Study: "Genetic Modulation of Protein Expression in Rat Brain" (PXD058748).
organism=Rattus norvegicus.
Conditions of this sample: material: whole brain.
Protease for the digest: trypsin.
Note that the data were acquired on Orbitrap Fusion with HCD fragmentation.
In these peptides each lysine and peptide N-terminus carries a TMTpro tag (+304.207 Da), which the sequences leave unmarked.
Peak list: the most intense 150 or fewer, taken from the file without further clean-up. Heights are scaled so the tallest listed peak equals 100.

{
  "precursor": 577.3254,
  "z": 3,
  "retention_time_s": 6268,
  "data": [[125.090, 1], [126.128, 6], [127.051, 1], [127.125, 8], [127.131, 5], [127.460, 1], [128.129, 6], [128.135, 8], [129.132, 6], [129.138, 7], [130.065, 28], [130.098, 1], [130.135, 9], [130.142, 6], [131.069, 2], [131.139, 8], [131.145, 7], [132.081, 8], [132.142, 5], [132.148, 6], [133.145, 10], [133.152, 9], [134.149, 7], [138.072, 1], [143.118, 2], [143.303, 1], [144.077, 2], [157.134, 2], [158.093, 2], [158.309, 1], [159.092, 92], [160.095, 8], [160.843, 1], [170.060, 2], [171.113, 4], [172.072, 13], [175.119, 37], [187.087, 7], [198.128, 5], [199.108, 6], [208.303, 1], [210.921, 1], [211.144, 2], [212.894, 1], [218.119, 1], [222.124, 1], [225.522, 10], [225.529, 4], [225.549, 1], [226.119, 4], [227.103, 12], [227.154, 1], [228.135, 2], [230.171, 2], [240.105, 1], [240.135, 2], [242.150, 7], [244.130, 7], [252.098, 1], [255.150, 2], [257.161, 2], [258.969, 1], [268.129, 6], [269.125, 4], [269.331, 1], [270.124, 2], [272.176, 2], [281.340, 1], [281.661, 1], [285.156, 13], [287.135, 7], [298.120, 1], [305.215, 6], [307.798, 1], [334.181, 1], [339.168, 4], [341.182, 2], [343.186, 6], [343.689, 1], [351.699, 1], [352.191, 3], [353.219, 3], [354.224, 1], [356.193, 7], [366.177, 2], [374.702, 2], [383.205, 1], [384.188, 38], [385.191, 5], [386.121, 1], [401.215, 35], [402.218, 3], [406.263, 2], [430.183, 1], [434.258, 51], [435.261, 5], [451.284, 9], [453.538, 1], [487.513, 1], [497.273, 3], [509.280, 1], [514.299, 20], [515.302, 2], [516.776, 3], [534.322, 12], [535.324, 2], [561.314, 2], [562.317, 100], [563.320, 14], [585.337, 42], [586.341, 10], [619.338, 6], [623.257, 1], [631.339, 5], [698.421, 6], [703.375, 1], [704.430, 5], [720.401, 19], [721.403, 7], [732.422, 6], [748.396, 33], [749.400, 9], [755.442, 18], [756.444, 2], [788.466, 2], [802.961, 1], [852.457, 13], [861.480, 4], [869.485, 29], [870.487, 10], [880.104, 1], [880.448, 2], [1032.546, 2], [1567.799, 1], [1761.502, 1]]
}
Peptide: EQWLNGLALPER (very high, 99%)
Molecular formula: C72[13C]7H125N19[15N]2O22
Error: +3.5 ppm
Bonds covered: 10 of 11
From protein: Spectrin beta chain, non-erythrocytic 2 (Sptbn2, Q9QWN8)
Stretches of unproven order: P10-E11
Fragment matches:
y1: 175.12
y3: 401.22
y4: 514.30
y5: 585.34
y6: 698.42
y7: 755.44
y8: 869.49
b1: 434.26
b2: 562.32
b3: 748.40
b4: 861.48
b6: 1032.55
y1-NH3: 158.09
y2-NH3: 287.14
y3-H2O: 383.21
y3-NH3: 384.19
y4-NH3: 497.27
y8-NH3: 852.46
a1: 406.26
a2: 534.32
a3: 720.40
internal-GL-CO: 143.12
internal-NG-CO: 144.08
internal-GL: 171.11
internal-NG: 172.07
internal-PE-CO: 199.11
internal-LP: 211.14
internal-PE: 227.10
internal-LN: 228.14
internal-GLA: 242.15
internal-LNG: 285.16
internal-NGLA: 356.19
Imm-W: 159.09
intact tag: 305.22
reporter ion: 126.13
reporter ion: 127.13
reporter ion: 127.13
reporter ion: 128.13
reporter ion: 128.14
reporter ion: 129.13
reporter ion: 129.14
reporter ion: 130.14
reporter ion: 130.14
reporter ion: 131.14
reporter ion: 131.15
reporter ion: 132.14
reporter ion: 132.15
reporter ion: 133.15
reporter ion: 133.15
reporter ion: 134.15
Imm-W+i: 160.10
y3-NH3+i: 385.19
y3+i: 402.22
b1+i: 435.26
y4+i: 515.30
a2+i: 535.32
b2+i: 563.32
y5+i: 586.34
a3+i: 721.40
b3+i: 749.40
y7+i: 756.44
y8+i: 870.49